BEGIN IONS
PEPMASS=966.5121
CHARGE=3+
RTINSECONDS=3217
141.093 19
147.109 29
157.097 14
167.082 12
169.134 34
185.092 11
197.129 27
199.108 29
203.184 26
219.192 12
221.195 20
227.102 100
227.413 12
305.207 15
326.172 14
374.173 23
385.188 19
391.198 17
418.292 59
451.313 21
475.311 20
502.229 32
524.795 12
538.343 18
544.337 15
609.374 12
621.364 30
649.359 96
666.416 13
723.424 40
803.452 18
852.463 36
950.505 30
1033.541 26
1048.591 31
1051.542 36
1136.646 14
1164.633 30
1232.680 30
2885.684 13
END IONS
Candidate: [+304.2054]-LGC[+71.0371]PGFTLPEFQPSPVEGGASK[+304.2054] (confidence 0.90)
Chemical formula: C117[13C]14H205N31[15N]2O38S
Mass error: -3.8 ppm
Share of listed intensity explained: 66%
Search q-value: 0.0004
Residues the ladder does not order: P4-G5, P9-Q12, P13-S14, P15-V16
Ions assigned:
| m/z | ion |
|---|---|
| 227.10 | int. PE |
| 649.36 | b3 |
| 418.29 | b1 |
| 723.42 | y5 |
| 1051.54 | b7 |
| 852.46 | y6 |
| 1048.59 | y8 |
| 1164.63 | b8 |
| 1232.68 | y10 |
| 621.36 | a3 |
| 950.51 | b6 |
| 1033.54 | b7-H2O |
| 451.31 | y1 |
| 475.31 | b2 |
| 803.45 | b5 |
| 538.34 | y2 |
| 305.21 | cleaved tag |
| 157.10 | int. PS-CO |
| 666.42 | y4 |
| 524.80 | y8++ |
| 609.37 | y3 |
| 185.09 | int. PS |

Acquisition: The sample under study is from Capra hircus. Sample conditions: strain: Anhui white goat; material: ovary; itraq mix: prepubertal and pubertal ovaries. Protein cleavage by trypsin. Spectrometer: Q Exactive HF.